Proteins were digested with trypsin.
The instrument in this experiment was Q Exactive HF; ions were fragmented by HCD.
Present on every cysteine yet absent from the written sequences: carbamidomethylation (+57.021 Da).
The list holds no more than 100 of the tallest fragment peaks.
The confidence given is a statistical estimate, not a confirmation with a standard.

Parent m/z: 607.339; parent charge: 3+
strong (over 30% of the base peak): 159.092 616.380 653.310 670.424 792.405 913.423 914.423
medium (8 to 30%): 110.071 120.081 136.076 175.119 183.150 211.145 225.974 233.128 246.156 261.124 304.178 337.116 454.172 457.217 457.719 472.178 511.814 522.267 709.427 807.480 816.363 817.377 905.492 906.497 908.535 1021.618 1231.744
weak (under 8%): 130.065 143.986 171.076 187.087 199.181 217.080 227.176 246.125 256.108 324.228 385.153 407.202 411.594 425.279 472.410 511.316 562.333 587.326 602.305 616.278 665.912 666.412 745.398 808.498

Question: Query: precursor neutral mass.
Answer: Take the m/z, subtract 1.00728, multiply what remains by 3, and you get 1818.995 Da.

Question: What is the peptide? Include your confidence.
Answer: ESWSVPLLTHPLLATR
Confidence: almost certain

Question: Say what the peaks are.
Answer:
ion	m/z
imm H	110.071
imm W	159.092
y1	175.119
b2	217.080
internal PLL	324.228
b3-H2O	385.153
internal PLLT	425.279
b4-H2O	472.178
y9++	511.316
y9++ isotope	511.814
internal PLLTH	562.333
y11++	616.380
y12++	665.912
y12++ isotope	666.412
y6	670.424
y13++	709.427
y7	807.480
y8	908.535
y9	1021.618
y11	1231.744
Likely co-fragmented peptide: FRPLYDIPYMFEAR [z=3] - y2 246.156, b2 304.178, y4 522.267, y5 653.310, b6 792.405, b7 905.492, y7 913.423